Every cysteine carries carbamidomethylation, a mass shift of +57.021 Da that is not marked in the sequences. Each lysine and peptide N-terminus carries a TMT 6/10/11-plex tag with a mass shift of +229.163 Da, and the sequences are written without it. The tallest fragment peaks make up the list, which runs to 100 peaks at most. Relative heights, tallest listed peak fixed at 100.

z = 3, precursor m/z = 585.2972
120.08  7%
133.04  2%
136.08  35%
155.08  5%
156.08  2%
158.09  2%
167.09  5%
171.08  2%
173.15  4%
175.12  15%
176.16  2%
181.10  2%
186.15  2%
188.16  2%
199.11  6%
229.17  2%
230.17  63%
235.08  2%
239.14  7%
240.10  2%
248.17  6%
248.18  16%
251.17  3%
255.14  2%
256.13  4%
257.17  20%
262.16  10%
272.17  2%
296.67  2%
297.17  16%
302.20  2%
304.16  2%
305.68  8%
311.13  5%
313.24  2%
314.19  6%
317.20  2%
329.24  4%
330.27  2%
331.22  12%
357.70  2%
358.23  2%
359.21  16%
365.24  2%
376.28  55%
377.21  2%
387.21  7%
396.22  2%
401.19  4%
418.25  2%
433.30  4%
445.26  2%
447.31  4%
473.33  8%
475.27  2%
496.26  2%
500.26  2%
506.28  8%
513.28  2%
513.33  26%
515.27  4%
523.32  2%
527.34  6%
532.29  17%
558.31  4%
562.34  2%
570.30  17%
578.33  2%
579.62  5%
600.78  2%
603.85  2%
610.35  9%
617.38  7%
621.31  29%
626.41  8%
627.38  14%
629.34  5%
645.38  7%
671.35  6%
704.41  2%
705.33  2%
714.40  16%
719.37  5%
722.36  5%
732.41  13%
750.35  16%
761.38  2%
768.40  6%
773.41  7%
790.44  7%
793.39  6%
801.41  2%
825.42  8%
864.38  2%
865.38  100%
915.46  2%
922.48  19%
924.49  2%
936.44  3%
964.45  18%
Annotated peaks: b(5) = 865.38; intact tag = 230.17; y(1) = 376.28; Y immonium = 136.08; b(3) = 621.31; y(2) = 513.33; y(2)^2 = 257.17; b(6) = 964.45; b(1) = 359.21; b(4) = 750.35; y(3) = 627.38; a(1) = 331.22; y(3)-17 = 610.35; b(2) = 506.28; y(3)-17^2 = 305.68; y(4) = 790.44; y(4)-17 = 773.41; y(4)-17^2 = 387.21; F immonium = 120.08; y(3)^2 = 314.19; a(4) = 722.36; parent-17^3 = 579.62; y(5)^2 = 445.26
Leading candidate: EFDEDVYNHK [confident, 99%]
Mods: only the fixed ones
Elemental formula: C73[13C]8H118N16[15N]2O25
Calculated mass: 1752.8725 Da
Intensity explained: 56%
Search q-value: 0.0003
Protein's organism: Homo sapiens
Measured neutral mass: 1752.870 Da

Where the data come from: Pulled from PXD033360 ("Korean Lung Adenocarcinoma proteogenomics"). Biological source: Homo sapiens. Experimental condition: material: lung tissue; clinical group: never-smoker lung adenocarcinoma without EGFR or ALK alteration; extract: tryptic peptides, high-pH reversed-phase fraction, global proteome; fraction: 15. Protease for the digest: trypsin. How were the spectra acquired? On Q Exactive, using HCD.